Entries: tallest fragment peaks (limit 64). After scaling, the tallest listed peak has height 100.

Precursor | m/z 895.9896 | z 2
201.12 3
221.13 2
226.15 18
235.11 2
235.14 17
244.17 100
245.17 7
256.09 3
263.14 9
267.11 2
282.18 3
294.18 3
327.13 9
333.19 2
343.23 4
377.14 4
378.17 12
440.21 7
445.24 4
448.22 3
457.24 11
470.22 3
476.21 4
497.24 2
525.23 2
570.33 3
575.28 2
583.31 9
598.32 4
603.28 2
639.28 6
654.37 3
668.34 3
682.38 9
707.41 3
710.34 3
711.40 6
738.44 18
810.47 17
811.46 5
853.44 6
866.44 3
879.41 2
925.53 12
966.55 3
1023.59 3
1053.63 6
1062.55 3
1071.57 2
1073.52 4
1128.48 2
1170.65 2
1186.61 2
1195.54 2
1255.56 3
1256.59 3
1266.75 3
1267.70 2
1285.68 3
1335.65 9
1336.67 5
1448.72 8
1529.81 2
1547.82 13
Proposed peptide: YVDFGGVKPVGSELVPK (confidence 99%)
Modifications: none | Chemical formula: C84H131N19O24 | Theoretical neutral mass: 1789.9614 Da | Intensity explained: 59% | Bond coverage: 10 of 16 | Protein match: Electrogenic aspartate/glutamate antiporter SLC25A13, mitochondrial (Slc25a13, F1LZW6) | Location: 609-625 | Organism: Rattus norvegicus | Order taken from the database: Y1-V2, P9-V10, G11-E13, P16-K17
Peak assignments:
235.14 → a2
244.17 → y2
263.14 → b2
343.23 → y3
378.17 → b3
497.24 → a4
525.23 → b4
583.31 → int(PVGSEL)
639.28 → b6
654.37 → y6-18
668.34 → b13^2+
707.41 → y14^2+
711.40 → y7-18
810.47 → y8-18
811.46 → y8-17
866.44 → b8
925.53 → y9
1053.63 → y10
1062.55 → b10
1266.75 → y13
1335.65 → b13
1448.72 → b14
1529.81 → b15-18
1547.82 → b15

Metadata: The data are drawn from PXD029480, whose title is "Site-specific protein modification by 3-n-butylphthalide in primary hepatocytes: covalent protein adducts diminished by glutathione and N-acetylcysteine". The sample was taken from Rattus norvegicus. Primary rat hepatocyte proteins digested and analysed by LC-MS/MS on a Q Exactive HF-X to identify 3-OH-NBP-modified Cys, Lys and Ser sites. Peptides were produced with trypsin as the protease. MS used: Q Exactive HF-X.